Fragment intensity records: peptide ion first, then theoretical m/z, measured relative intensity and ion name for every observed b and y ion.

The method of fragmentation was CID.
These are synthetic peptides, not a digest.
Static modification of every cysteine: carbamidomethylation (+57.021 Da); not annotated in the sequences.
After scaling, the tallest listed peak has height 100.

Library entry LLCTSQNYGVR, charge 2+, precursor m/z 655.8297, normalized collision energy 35
1197.5681 : 1 y10
1136.5405 : 6 b10
1084.4840 : 31 y9
1037.4720 : 1 b9
980.4506 : 5 b8
924.4534 : 40 y8
823.4057 : 31 y7
817.3873 : 4 b7
736.3737 : 17 y6
703.3444 : 4 b6
608.3151 : 14 y5
575.2858 : 3 b5
542.7457 : 100 y9^2+
494.2722 : 10 y4
488.2537 : 8 b4
462.7303 : 1 y8^2+
412.2065 : 1 y7^2+
387.2061 : 12 b3
368.6905 : 1 y6^2+
331.2088 : 13 y3
274.1874 : 2 y2
227.1754 : 5 b2

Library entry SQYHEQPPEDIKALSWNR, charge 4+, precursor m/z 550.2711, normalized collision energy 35
1324.5804 : 1 b11
1211.4963 : 1 b10
1056.0189 : 1 y17^2+
1012.4791 : 1 b17^2+
987.5734 : 1 y8
967.4268 : 1 b8
955.4576 : 1 b16^2+
910.4579 : 1 y15^2+
874.4894 : 3 y7
870.3741 : 1 b7
862.4179 : 1 b15^2+
841.9285 : 4 y14^2+
818.9019 : 1 b14^2+
777.4072 : 5 y13^2+
773.3213 : 23 b6
762.3599 : 2 b13^2+
746.3944 : 7 y6
726.8413 : 8 b12^2+
713.3779 : 39 y12^2+
704.3483 : 8 y17^3+
675.3573 : 6 y5
675.3218 : 6 b17^3+
664.8515 : 38 y11^2+
662.7938 : 36 b11^2+
661.6622 : 100 y16^3+
645.2627 : 7 b5
637.3075 : 7 b16^3+
616.3251 : 9 y10^2+
607.3077 : 7 y15^3+
606.2518 : 10 b10^2+
575.2811 : 3 b15^3+
562.2732 : 7 y4
561.6214 : 3 y14^3+
516.2201 : 9 b4
508.5757 : 10 b13^3+
494.2903 : 35 y8^2+
484.8966 : 48 b12^3+
475.9210 : 58 y12^3+
475.2412 : 8 y3
435.6907 : 7 b7^2+
411.2192 : 4 y10^3+
387.1643 : 6 b6^2+
379.1612 : 4 b3
368.2050 : 2 y9^3+
338.1823 : 4 y5^2+
323.1350 : 1 b5^2+
292.1680 : 2 y7^3+
289.1619 : 2 y2
281.6403 : 1 y4^2+
238.1242 : 1 y3^2+
216.0979 : 5 b2
175.1190 : 3 y1

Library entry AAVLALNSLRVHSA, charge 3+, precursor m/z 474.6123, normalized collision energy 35
1067.5956 : 1 y10
883.4744 : 1 y8
853.5142 : 1 b9
769.4315 : 1 y7
740.4301 : 1 b8
682.3995 : 1 y6
675.8962 : 7 y13^2+
666.8909 : 35 b13^2+
653.3981 : 2 b7
640.3777 : 67 y12^2+
623.3749 : 1 b12^2+
590.8435 : 100 y11^2+
539.3552 : 3 b6
534.3015 : 61 y10^2+
505.3113 : 1 b10^2+
498.7829 : 20 y9^2+
442.2408 : 12 y8^2+
426.2711 : 10 b5
413.2143 : 4 y4
385.2194 : 10 y7^2+
355.2340 : 10 b4
341.7034 : 3 y6^2+
314.1459 : 3 y3
285.1613 : 2 y5^2+
242.1499 : 15 b3
207.1108 : 1 y4^2+
177.0870 : 1 y2
143.0815 : 3 b2

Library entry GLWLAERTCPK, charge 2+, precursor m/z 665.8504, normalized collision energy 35
1184.5881 : 1 b10
1160.5881 : 5 y9
1087.5353 : 95 b9
974.5088 : 46 y8
927.5047 : 17 b8
861.4247 : 83 y7
826.4570 : 16 b7
790.3876 : 35 y6
670.3559 : 1 b6
661.3450 : 15 y5
637.3397 : 7 y10^2+
592.7977 : 3 b10^2+
580.7977 : 100 y9^2+
544.2713 : 1 b9^2+
541.3133 : 8 b5
505.2439 : 9 y4
487.7580 : 27 y8^2+
470.2762 : 11 b4
464.2560 : 1 b8^2+
431.2160 : 3 y7^2+
404.1962 : 9 y3
395.6974 : 1 y6^2+
357.1921 : 37 b3
331.1761 : 1 y5^2+
244.1656 : 22 y2

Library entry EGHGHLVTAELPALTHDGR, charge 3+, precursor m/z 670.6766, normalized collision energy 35
1526.7961 : 1 b15
1379.7278 : 1 y13
1312.6644 : 1 b13
1280.6593 : 1 y12
1179.6117 : 1 y11
1144.5746 : 21 b11
1108.5746 : 2 y10
1031.4905 : 17 b10
979.5320 : 6 y9
918.4554 : 3 b18^2+
912.4792 : 1 y17^2+
902.4479 : 3 b9
889.9446 : 37 b17^2+
866.4479 : 100 y8
843.9497 : 19 y16^2+
832.4312 : 5 b16^2+
831.4108 : 4 b8
815.4390 : 12 y15^2+
769.3951 : 12 y7
763.9017 : 4 b15^2+
730.3631 : 6 b7
713.3779 : 9 b14^2+
698.3580 : 17 y6
690.3675 : 8 y13^2+
656.8359 : 14 b13^2+
640.8333 : 5 y12^2+
631.2947 : 5 b6
621.3173 : 14 b12^2+
585.2739 : 31 y5
572.7909 : 37 b11^2+
554.7909 : 6 y10^2+
518.2106 : 9 b5
516.2489 : 54 b10^2+
490.2696 : 26 y9^2+
484.2263 : 16 y4
451.7276 : 3 b9^2+
433.7276 : 72 y8^2+
416.2090 : 4 b8^2+
385.2012 : 3 y7^2+
381.1517 : 1 b4
365.6852 : 2 b7^2+
349.6826 : 3 y6^2+
347.1674 : 6 y3
324.1302 : 2 b3
316.1510 : 3 b6^2+
293.1406 : 2 y5^2+
242.6168 : 3 y4^2+
232.1404 : 14 y2
191.0795 : 1 b4^2+

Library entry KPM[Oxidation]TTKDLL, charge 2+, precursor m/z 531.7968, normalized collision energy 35
934.4914 : 10 y8
931.4918 : 2 b8
837.4387 : 4 y7
818.4077 : 11 b7
703.3807 : 13 b6
690.4033 : 3 y6
589.3555 : 1 y5
575.2858 : 5 b5
488.3079 : 5 y4
474.2381 : 5 b4
467.7493 : 27 y8^2+
466.2495 : 100 b8^2+
419.2230 : 1 y7^2+
409.7075 : 15 b7^2+
373.1904 : 3 b3
360.2129 : 1 y3
352.1940 : 1 b6^2+
295.1814 : 1 y5^2+
288.1465 : 1 b5^2+
245.1860 : 7 y2
226.1550 : 4 b2

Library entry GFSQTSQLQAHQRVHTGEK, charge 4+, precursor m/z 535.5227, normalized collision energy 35
1185.5647 : 1 b11
1162.6075 : 1 y10
954.5115 : 1 y8
932.4641 : 1 b17^2+
924.4772 : 1 y16^2+
860.4479 : 1 y15^2+
853.4295 : 1 b15^2+
849.4101 : 1 b8
826.4530 : 1 y7
809.9241 : 1 y14^2+
784.9000 : 1 b14^2+
766.4080 : 1 y13^2+
736.3260 : 1 b7
735.3658 : 1 b13^2+
702.3787 : 2 y12^2+
694.6874 : 1 y18^3+
670.3519 : 1 y6
664.9927 : 1 b18^3+
657.3153 : 1 b12^2+
645.8367 : 100 y11^2+
621.9785 : 1 b17^3+
616.6539 : 11 y16^3+
608.2675 : 1 b6
593.2860 : 1 b11^2+
581.8074 : 2 y10^2+
573.9677 : 24 y15^3+
571.2834 : 1 y5
569.2888 : 1 b15^3+
546.2889 : 1 y9^2+
540.2852 : 1 y14^3+
523.6025 : 6 b14^3+
521.2354 : 4 b5
511.2744 : 3 y13^3+
490.5797 : 1 b13^3+
477.7594 : 2 y8^2+
468.5883 : 4 y12^3+
434.2245 : 1 y4
430.8936 : 1 y11^3+
420.1878 : 1 b4
413.7301 : 1 y7^2+
388.2074 : 1 y10^3+
364.5284 : 1 y9^3+
333.1768 : 1 y3
318.8420 : 1 y8^3+
292.1292 : 1 b3
286.1454 : 1 y5^2+
276.1559 : 1 y7^3+
276.1554 : 1 y2
224.1221 : 1 y6^3+
205.0972 : 3 b2
191.0993 : 1 y5^3+

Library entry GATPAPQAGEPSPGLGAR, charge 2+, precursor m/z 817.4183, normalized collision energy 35
1505.7706 : 1 y16
1459.7175 : 1 b17
1404.7230 : 3 y15
1388.6804 : 1 b16
1331.6591 : 2 b15
1307.6703 : 2 y14
1236.6332 : 20 y13
1218.5750 : 1 b14
1161.5535 : 1 b13
1139.5803 : 1 y12
1064.5007 : 6 b12
1011.5218 : 7 y11
977.4687 : 1 b11
940.4847 : 13 y10
883.4632 : 4 y9
880.4159 : 10 b10
754.4206 : 35 y8
753.3890 : 19 y16^2+
751.3734 : 1 b9
702.8651 : 100 y15^2+
694.3519 : 5 b8
657.3679 : 1 y7
654.3387 : 2 y14^2+
623.3148 : 1 b7
618.8202 : 47 y13^2+
570.3358 : 10 y6
570.2938 : 10 y12^2+
506.2645 : 1 y11^2+
495.2562 : 1 b6
473.2831 : 1 y5
442.2352 : 1 y9^2+
416.2616 : 1 y4
398.2034 : 3 b5
327.1663 : 1 b4
303.1775 : 1 y3
246.1561 : 1 y2
230.1135 : 1 b3

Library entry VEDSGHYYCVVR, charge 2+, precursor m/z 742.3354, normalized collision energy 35
1384.5950 : 1 y11
1309.5518 : 12 b11
1255.5525 : 17 y10
1210.4834 : 6 b10
1140.5255 : 11 y9
1111.4149 : 5 b9
1053.4934 : 26 y8
996.4720 : 29 y7
951.3843 : 14 b8
859.4131 : 100 y6
788.3210 : 26 b7
696.3497 : 77 y5
692.8011 : 30 y11^2+
655.2795 : 2 b11^2+
628.2798 : 98 y10^2+
625.2576 : 32 b6
605.7453 : 1 b10^2+
570.7664 : 74 y9^2+
556.2111 : 1 b9^2+
533.2864 : 29 y4
527.2504 : 11 y8^2+
498.7396 : 33 y7^2+
488.1987 : 2 b5
476.1958 : 1 b8^2+
431.1772 : 2 b4
430.2102 : 1 y6^2+
394.6641 : 1 b7^2+
373.2558 : 6 y3
344.1452 : 3 b3
313.1324 : 1 b6^2+
274.1874 : 4 y2
229.1183 : 2 b2

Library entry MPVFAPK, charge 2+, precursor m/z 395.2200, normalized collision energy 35
658.3923 : 100 y6
643.3272 : 2 b6
561.3395 : 21 y5
546.2745 : 3 b5
475.2374 : 1 b4
462.2711 : 9 y4
329.6998 : 58 y6^2+
328.1689 : 7 b3
315.2027 : 3 y3
281.1734 : 3 y5^2+
244.1656 : 2 y2
229.1005 : 4 b2
147.1128 : 1 y1